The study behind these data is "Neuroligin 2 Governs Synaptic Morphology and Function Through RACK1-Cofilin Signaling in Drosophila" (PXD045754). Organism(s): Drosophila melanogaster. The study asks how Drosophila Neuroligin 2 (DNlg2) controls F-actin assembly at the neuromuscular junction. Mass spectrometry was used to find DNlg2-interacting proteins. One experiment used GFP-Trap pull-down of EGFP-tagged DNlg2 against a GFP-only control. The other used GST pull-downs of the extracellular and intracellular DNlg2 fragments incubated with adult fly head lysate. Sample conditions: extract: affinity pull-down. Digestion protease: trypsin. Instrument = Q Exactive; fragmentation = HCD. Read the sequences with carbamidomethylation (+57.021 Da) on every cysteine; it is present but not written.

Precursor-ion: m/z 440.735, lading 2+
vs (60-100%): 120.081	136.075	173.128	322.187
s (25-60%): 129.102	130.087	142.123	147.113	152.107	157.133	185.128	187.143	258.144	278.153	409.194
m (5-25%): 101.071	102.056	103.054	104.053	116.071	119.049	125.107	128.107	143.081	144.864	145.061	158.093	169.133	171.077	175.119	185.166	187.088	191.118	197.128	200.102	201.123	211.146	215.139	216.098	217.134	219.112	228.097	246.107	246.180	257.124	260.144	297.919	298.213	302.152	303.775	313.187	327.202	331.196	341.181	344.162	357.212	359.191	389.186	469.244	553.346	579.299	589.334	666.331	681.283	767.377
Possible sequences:
1. LTSGLMMK	high
Modified residues: none; Calculated mass: 879.4558 Da; Matched intensity: 35%; Bonds covered: 7 of 7; Taxon: Drosophila melanogaster; Order not shown by the fragments: none
Fragment matches:
m/z 104.053: Imm-M
m/z 129.102: y1-H2O
m/z 130.087: y1-NH3
m/z 147.113: y1
m/z 187.143: a2
m/z 197.128: b2-H2O
m/z 215.139: b2
m/z 228.097: int. TSG-H2O
m/z 246.107: int. TSG
m/z 258.144: int. SGL
m/z 260.144: y2-H2O
m/z 278.153: y2
m/z 302.152: int. GLM
m/z 331.196: a4
m/z 341.181: b4-H2O
m/z 359.191: b4
m/z 389.186: int. SGLM
m/z 409.194: y3
m/z 579.299: y5
m/z 666.331: y6
m/z 767.377: y7